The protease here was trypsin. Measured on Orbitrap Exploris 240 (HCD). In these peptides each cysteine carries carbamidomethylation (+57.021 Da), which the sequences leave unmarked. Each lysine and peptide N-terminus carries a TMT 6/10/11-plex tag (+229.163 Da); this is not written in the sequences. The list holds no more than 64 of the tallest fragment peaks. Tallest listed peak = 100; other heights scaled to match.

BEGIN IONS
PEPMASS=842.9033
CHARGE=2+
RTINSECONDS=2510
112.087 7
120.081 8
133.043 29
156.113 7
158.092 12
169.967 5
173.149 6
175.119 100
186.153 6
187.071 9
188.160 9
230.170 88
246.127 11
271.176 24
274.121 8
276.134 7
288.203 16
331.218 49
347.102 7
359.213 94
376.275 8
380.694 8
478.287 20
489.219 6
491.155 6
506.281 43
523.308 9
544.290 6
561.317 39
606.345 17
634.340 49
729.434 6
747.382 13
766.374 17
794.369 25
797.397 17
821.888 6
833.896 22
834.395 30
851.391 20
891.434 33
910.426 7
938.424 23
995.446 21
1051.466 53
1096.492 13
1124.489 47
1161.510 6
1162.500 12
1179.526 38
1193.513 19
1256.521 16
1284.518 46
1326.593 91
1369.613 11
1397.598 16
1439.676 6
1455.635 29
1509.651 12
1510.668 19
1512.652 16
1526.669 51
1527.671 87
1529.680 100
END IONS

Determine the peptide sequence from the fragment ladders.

Since the precursor at m/z 842.9033 has charge 2+, its neutral mass is 1683.792 Da.

Beginning at water plus a proton (19.018), read the y ions from the C-terminus:
y1 175.119: +156.101 = R
y2 288.203: +113.084 = L/I
y4 561.317: +273.114 = a gap (could be C(+57.02) + L/I, or S + W, in either order)
y(n) 747.382: +186.065 = a gap (could be W, or A + D, or E + G, in either order)
y(n) 891.434: +144.052 = a gap (could be G + S, in either order)
y(n) 1051.466: +160.032 = C(+57.02)
y(n) 1179.526: +128.060 = Q
y(n) 1326.593: +147.067 = F
Beyond the last y ion, up to the whole peptide (MH+): 358.21 = E with the terminal +229.16

b ladder as read from the N-terminus, with a proton (1.007) as the base:
b1 359.213: +358.206 = E with the terminal +229.16
b2 506.281: +147.068 = F
b3 634.340: +128.059 = Q
b4 794.369: +160.029 = C(+57.02)
b5 851.391: +57.022 = G
b6 938.424: +87.033 = S
b7 995.446: +57.022 = G
b8 1124.489: +129.043 = E
b9 1284.518: +160.029 = C(+57.02)
b10 1397.598: +113.080 = L/I
Whole peptide (MH+, less water) minus the last b ion: 269.19 = a gap (could be L/I + R, in either order)

matched_peptide = EFQCGSGECILR; calculated_mass = 1683.791 Da. Caveat: nothing in these steps tells L from I.

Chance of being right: 99%
Annotated peaks: 112.087 -> Imm-R-NH3; 120.081 -> Imm-F; 133.043 -> Imm-C(cam); 158.092 -> y1-NH3; 175.119 -> y1; 187.071 -> internal GE; 230.170 -> intact tag; 246.127 -> internal CI-CO; 271.176 -> y2-NH3; 274.121 -> internal CI; 276.134 -> internal FQ; 288.203 -> y2; 331.218 -> a1; 347.102 -> internal GEC; 359.213 -> b1; 478.287 -> a2; 506.281 -> b2; 544.290 -> y4-NH3; 561.317 -> y4; 606.345 -> a3; 634.340 -> b3; 747.382 -> y6; 766.374 -> a4; 794.369 -> b4; 833.896 -> precursor-H2O(2+); 834.395 -> precursor-NH3(2+); 851.391 -> b5; 891.434 -> y8; 910.426 -> a6; 938.424 -> b6; 995.446 -> b7; 1051.466 -> y9; 1096.492 -> a8; 1124.489 -> b8; 1161.510 -> y10-H2O; 1162.500 -> y10-NH3; 1179.526 -> y10; 1256.521 -> a9; 1284.518 -> b9; 1326.593 -> y11; 1369.613 -> a10; 1397.598 -> b10